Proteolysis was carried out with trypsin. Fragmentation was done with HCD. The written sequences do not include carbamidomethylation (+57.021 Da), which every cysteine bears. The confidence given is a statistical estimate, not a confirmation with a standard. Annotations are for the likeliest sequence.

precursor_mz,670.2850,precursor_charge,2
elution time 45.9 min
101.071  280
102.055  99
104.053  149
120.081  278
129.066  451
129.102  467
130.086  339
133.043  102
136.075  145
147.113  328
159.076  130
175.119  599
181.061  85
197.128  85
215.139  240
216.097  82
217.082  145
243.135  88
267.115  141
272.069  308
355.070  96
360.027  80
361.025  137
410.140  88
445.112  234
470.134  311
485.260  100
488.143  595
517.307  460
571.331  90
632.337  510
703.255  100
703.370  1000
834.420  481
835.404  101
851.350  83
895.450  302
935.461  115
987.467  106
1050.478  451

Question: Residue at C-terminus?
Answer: R (arginine).

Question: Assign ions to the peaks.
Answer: 101.071 (immonium Q) | 102.055 (a1) | 104.053 (immonium M) | 133.043 (immonium C(cam)) | 175.119 (y1) | 197.128 (TL-H2O internal) | 215.139 (TL internal) | 217.082 (DT internal) | 272.069 (b2-H2O) | 488.143 (b4-H2O) | 517.307 (y4) | 632.337 (y5) | 703.370 (y6) | 834.420 (y7) | 935.461 (y8) | 1050.478 (y9)

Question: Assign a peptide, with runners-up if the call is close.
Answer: ECDTMADTLQR
Posterior probability: 0.99
Lower-ranked matches: -

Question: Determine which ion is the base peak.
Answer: m/z 703.370, ion y6, the last 6 residues (ADTLQR), charge 1+.

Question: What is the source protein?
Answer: RecQ-like DNA helicase BLM (BLM, P54132), residues 900 to 910.

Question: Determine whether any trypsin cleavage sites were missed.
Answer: Zero missed sites.